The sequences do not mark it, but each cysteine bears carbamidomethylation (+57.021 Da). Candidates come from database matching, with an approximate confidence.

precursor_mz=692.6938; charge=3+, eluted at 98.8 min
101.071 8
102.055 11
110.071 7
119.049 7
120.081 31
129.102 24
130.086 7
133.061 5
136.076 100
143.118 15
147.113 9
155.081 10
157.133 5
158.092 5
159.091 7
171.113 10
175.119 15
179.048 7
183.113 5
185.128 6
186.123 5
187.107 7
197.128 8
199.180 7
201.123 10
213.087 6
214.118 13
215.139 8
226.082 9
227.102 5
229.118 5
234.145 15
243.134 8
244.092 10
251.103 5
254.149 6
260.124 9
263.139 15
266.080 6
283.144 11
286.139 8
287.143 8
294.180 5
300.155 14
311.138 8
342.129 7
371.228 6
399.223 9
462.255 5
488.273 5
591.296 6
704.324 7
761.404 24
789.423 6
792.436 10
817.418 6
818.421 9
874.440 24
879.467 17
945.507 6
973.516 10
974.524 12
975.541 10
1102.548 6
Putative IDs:
- RPYTEGLGVENVGIELDSK: 99%
Mods: none; Molecular formula: C90H146N24O32; Monoisotopic mass: 2075.0535 Da; Mass error: +2.9 ppm; Share of listed intensity explained: 42%; Bonds covered: 9 of 18; From protein: Dihydrolipoyl dehydrogenase (bma-dld-1, A0A0H5SDW3); Neutral mass: 2075.060 Da
Assignments:
y(1)+ 147.113
y(2)+ 234.145
y(4)+ 462.255
y(5)+ 591.296
y(7)+ 761.404
b(7)+ 817.418
b(8)+ 874.440
b(9)+ 973.516
b(10)+ 1102.548
y(1)-H2O+ 129.102
y(1)-NH3+ 130.086
a(7)+ 789.423
a(9)+ 945.507
int GVE 286.139
int EGL 300.155
int LGVE 399.223
Imm-E 102.055
Imm-Y 136.076

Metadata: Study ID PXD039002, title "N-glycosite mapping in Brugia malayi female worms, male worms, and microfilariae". The sample was obtained from Brugia malayi. Proteins were subjected to digestion with trypsin. Fragmentation was carried out by HCD, with Q Exactive as the instrument.